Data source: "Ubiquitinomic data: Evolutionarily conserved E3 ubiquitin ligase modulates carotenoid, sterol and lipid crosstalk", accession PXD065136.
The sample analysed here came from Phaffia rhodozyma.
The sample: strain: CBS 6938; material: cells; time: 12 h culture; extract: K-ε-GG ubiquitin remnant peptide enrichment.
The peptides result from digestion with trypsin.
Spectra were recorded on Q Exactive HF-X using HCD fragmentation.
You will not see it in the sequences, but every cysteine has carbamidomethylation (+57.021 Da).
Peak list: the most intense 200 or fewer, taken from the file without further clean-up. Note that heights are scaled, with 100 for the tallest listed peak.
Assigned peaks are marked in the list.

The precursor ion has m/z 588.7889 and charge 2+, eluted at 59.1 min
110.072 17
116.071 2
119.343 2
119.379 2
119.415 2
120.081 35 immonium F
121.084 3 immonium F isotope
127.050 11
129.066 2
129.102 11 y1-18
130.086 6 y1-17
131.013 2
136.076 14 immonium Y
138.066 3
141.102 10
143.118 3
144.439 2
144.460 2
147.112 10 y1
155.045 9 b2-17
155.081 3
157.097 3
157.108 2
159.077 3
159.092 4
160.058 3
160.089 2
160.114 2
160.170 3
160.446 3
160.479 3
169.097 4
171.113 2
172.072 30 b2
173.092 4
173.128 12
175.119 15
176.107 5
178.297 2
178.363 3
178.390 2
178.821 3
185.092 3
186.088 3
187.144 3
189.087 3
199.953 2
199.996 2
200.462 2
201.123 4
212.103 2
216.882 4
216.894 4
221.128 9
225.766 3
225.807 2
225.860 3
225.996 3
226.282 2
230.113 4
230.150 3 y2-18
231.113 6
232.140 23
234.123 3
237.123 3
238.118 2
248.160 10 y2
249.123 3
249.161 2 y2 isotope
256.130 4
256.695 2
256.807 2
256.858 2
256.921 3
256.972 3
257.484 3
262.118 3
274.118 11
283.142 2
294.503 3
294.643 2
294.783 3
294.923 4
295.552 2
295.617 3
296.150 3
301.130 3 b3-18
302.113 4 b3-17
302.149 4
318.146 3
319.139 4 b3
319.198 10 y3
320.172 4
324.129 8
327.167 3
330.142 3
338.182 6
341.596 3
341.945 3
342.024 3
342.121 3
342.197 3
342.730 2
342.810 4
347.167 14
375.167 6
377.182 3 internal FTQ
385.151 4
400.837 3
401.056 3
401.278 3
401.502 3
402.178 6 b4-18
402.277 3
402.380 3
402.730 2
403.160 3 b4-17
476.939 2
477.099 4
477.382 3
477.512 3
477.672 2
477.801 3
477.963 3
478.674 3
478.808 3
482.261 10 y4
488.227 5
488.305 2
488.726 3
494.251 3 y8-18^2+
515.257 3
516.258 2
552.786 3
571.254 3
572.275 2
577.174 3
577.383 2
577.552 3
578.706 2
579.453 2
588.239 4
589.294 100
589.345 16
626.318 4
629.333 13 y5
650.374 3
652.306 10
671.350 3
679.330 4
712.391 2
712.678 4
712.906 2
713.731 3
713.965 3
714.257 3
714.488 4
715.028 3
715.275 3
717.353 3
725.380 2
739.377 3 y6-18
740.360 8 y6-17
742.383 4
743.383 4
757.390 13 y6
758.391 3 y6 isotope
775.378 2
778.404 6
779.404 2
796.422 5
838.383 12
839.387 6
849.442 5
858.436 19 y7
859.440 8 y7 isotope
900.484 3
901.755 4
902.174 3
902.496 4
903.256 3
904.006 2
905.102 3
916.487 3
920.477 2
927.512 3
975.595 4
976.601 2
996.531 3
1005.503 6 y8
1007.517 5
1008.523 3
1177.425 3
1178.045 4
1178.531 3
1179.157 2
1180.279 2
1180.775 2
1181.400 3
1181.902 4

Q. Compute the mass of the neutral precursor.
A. 1175.563 Da, the result of (m/z minus 1.00728) times 2.

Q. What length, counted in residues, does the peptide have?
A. Length: 10 residues.

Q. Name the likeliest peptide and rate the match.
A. GNFTQFYATK
Assignment confidence: near certain, 99%
Other candidates: none

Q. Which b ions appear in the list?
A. b2 and b3.

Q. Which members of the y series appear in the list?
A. y1, y2, y3, y4, y5, y6, y7 and y8.

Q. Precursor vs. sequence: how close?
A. +1.8 ppm, based on a calculated m/z of 588.7878.